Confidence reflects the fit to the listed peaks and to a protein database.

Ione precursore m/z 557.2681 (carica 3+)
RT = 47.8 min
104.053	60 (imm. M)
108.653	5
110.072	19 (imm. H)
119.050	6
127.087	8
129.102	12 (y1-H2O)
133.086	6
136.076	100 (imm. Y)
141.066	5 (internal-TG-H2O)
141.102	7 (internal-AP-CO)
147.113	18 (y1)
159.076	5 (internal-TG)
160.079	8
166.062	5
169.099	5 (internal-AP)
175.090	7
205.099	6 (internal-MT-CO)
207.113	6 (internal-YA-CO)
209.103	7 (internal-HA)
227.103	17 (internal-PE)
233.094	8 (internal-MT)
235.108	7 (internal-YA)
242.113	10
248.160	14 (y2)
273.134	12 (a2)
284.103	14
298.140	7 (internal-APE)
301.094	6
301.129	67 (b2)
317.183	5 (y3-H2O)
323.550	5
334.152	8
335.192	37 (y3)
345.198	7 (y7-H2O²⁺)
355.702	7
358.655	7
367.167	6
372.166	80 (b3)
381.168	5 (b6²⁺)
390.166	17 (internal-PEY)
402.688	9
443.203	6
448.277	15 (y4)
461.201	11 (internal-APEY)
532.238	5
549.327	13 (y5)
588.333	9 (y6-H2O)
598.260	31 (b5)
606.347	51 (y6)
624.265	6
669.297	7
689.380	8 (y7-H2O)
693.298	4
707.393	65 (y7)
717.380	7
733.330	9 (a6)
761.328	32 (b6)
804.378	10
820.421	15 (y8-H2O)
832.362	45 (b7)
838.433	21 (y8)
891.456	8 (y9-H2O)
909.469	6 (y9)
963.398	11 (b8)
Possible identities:
* YHAPEYAMTGTLSTK, probability 0.99
Monoisotopic mass: 1668.7818 Da | Share of listed intensity explained: 85% | Bond coverage: 12 of 14 | Protein: Receptor-like cytoplasmic kinase 1 (CARK1, Q9LUT0) | Protein positions: 242-256 | Species: Arabidopsis thaliana | Observed mass: 1668.782 Da | Residues the ladder does not order: Y1-H2, P4-E5

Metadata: Sample origin: Arabidopsis thaliana. Conditions of this sample: material: immunoprecipitated protein; extract: immunoprecipitation, tryptic digest. Proteins were subjected to digestion with trypsin. Recorded with HCD fragmentation (instrument: Q Exactive HF).